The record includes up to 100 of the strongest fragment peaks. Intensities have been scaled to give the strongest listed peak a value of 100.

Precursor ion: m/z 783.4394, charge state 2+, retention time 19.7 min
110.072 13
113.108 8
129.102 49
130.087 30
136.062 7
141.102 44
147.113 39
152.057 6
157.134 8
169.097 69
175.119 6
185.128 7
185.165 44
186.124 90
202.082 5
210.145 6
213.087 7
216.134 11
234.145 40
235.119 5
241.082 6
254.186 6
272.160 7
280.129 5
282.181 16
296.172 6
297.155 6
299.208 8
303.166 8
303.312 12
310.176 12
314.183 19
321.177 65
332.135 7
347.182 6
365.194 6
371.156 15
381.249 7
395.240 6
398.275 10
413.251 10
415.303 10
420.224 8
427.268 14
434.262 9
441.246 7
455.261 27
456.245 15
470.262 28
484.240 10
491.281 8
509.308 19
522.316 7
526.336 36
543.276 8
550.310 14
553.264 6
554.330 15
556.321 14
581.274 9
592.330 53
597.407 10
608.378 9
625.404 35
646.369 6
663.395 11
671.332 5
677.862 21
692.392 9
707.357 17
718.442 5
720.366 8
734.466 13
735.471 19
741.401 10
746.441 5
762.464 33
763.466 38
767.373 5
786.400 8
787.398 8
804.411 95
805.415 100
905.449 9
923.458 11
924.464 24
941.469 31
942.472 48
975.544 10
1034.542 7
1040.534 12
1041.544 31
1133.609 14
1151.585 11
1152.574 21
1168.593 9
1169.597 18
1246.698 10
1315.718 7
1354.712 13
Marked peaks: 147.113 [y1]; 234.145 [y2]; 321.177 [y3]; 434.262 [y4]; 491.281 [y5]; 592.330 [y6]; 707.357 [y7]; 804.411 [y8]; 941.469 [y9]; 1040.534 [y10]; 1168.593 [y11]; 398.275 [b3]; 526.336 [b4]; 625.404 [b5]; 762.464 [b6]; 130.087 [y1-NH3]; 216.134 [y2-H2O]; 303.166 [y3-H2O]; 786.400 [y8-H2O]; 923.458 [y9-H2O]; 381.249 [b3-NH3]; 509.308 [b4-NH3]; 608.378 [b5-NH3]; 129.102 [a1]; 597.407 [a5]; 734.466 [a6]; 272.160 [int TGI]; 365.194 [int QVH]; 371.156 [int PDTG]; 484.240 [int PDTGI]; 110.072 [imm. H]
Putative peptide: (+57.02)-VLKQVHPDTGISSK
ID confidence: 60%
Not ruled out: VLK(+57.02)QVHPDTGISSK - 10%
Observed mass: 1564.864 Da

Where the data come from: Organism of origin: Mus musculus. Conditions of this sample: strain: C57BL/6J; material: isolated lung alveolar type 2 cells; genotype: wild type (WT/CreERT). The proteins were cleaved with trypsin. Note that the data were acquired on Q Exactive HF with HCD fragmentation.